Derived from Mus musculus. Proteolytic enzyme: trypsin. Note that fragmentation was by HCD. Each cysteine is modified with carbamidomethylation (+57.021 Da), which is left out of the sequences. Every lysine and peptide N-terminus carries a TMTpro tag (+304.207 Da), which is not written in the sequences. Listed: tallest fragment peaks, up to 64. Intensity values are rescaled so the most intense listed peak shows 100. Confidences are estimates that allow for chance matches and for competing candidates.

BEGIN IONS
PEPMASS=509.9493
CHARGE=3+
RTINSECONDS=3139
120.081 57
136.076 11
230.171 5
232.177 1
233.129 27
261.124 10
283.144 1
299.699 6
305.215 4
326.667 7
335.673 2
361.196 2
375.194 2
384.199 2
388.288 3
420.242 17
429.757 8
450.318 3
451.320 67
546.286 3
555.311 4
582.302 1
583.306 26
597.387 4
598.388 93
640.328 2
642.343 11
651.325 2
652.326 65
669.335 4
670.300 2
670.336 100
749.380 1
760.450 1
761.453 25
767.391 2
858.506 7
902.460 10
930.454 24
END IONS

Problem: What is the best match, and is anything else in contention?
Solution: DYSPYFK (secure)

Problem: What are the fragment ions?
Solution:
F immonium: 120.081
Y immonium: 136.076
internal PY-CO: 233.129
internal PY: 261.124
y2++: 299.699
cleaved tag: 305.215
b1: 420.242
y4++: 429.757
y1: 451.320
y6-NH3++: 546.286
a2: 555.311
b2: 583.306
y2: 598.388
a3: 642.343
b3-H2O: 652.326
b3: 670.336
b4-H2O: 749.380
y3: 761.453
b4: 767.391
y4: 858.506
a5: 902.460
b5: 930.454

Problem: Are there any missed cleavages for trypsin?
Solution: No, none.

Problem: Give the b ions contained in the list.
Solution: b1, b2, b3, b4 and b5.

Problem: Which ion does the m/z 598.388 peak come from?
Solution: m/z 598.388: y2, the last 2 residues (FK), charge 1+.